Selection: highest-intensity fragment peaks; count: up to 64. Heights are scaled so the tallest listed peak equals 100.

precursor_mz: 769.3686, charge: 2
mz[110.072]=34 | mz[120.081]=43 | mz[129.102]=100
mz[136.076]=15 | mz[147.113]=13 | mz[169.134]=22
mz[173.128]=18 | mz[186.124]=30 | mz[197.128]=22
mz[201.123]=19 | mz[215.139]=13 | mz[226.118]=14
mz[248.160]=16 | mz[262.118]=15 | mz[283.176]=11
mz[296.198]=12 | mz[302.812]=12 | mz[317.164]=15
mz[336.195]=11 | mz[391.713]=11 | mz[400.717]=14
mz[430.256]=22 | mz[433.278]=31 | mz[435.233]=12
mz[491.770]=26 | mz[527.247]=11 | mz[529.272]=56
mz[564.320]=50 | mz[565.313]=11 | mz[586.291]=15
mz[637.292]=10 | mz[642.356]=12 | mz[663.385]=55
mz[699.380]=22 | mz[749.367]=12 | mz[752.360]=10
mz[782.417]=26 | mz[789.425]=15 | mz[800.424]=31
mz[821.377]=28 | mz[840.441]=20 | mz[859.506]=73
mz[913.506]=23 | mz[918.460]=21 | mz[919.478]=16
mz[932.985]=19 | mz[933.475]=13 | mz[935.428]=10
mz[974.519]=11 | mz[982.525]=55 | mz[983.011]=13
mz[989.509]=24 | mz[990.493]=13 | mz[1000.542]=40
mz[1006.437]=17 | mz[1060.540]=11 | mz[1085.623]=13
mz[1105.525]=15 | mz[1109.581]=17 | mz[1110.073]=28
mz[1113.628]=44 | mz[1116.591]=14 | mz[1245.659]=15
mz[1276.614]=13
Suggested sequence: FNTDAAEFIPQER - 90%
Modifications: none
Chemical formula: C68H100N18O23
Monoisotopic mass: 1536.7209 Da
Bonds covered: 7 of 12
Order not shown by the fragments: F1-N2, T3-D4, P10-R13
Peak annotations: 529.272 is y4, 120.081 is imm(F), 989.509 is y8, 918.460 is y7, 789.425 is y6, 262.118 is b2, 1276.614 is y11, 642.356 is y5, 1060.540 is y9
Apparently also in the isolation window: VTDRNITLSLVANPSHLEAADPVVMGKTK (4+), giving 147.113 is y1, 201.123 is b2, 248.160 is y2, 433.278 is y4, 564.320 is y5, 586.291 is b5, 663.385 is y6, 699.380 is b6, 800.424 is b7, 859.506 is y8, 913.506 is b8, 1000.542 is b9, 1113.628 is b10

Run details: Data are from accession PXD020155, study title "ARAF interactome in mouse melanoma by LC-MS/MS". The analysed material came from Mus musculus. The sample: strain: NRAS-mutated mouse melanoma cells; material: cultured melanoma cells; medium: HAM F-12 with 10% fetal bovine serum; extract: anti-ARAF immunoprecipitation, on-bead tryptic digest. For digestion, trypsin was used. Fragment spectra were generated by HCD and measured on Q Exactive HF-X.